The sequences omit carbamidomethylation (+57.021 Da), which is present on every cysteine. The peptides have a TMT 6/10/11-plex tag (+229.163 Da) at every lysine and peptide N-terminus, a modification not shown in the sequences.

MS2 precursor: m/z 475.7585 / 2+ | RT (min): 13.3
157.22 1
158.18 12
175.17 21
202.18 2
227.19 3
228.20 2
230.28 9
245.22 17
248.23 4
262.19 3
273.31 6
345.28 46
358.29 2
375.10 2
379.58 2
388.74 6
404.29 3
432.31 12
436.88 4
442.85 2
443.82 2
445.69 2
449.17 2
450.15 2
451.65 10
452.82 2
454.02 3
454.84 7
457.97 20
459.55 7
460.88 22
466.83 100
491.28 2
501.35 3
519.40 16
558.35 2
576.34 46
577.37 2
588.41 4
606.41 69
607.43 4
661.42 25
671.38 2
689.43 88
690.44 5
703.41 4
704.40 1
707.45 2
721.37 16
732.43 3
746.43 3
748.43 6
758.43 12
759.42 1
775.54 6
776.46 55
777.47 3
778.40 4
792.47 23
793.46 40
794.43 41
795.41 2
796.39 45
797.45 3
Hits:
1. DSSGISR, 99%
Molecular formula: C35[13C]4H68N11[15N]O15; Explained intensity: 63%; Bond coverage: 4 of 6; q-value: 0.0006
What each peak is:
mz,ion
175.17,y1
262.19,y2
606.41,y6
345.28,b1
576.34,b4
689.43,b5
776.46,b6
158.18,y1-NH3
245.22,y2-NH3
588.41,y6-H2O
558.35,b4-H2O
671.38,b5-H2O
758.43,b6-H2O
404.29,a2
661.42,a5
748.43,a6
432.31,b2 or y4
519.40,y5 or b3
466.83,prec-H2O++
577.37,b4 isotope
607.43,y6 isotope
690.44,b5 isotope
759.42,b6-H2O isotope
777.47,b6 isotope

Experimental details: Sample: Homo sapiens. Enzyme: trypsin. Fragmentation was carried out by CID, with Orbitrap Fusion Lumos as the instrument. Fragments were measured at unit resolution, so match them within 0.5 m/z.